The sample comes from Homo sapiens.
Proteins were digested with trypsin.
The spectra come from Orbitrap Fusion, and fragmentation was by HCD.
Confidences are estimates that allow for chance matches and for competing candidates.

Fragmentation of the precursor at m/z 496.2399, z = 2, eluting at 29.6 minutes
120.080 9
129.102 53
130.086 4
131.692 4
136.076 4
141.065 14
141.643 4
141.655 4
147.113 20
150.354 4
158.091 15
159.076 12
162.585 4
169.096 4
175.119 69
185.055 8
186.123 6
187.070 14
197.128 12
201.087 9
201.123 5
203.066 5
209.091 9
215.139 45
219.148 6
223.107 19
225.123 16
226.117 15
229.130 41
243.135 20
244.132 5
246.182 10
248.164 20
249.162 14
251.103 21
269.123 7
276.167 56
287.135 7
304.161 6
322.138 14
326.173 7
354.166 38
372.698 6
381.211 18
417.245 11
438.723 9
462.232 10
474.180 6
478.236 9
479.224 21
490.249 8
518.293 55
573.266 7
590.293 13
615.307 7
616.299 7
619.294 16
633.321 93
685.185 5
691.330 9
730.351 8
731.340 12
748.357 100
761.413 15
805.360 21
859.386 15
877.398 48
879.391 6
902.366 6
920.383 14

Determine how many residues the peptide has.
8 residues long.

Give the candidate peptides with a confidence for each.
DDKDTIER
Confidence: high

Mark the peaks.
633.321 → y5
175.119 → y1
518.293 → y4
381.211 → y6 2+
158.091 → y1-NH3
761.413 → y6
417.245 → y3
438.723 → y7 2+
615.307 → y5-H2O
287.135 → y2-NH3
616.299 → y5-NH3
372.698 → y6-NH3 2+
474.180 → b4
304.161 → y2
203.066 → a2
Likely interfering peptide: ADGEEDEVK/2 at m/z 496.21, with y1 147.113, b2 187.070, y2 246.182, y4 490.249, y5 619.294, y7 805.360, y8 920.383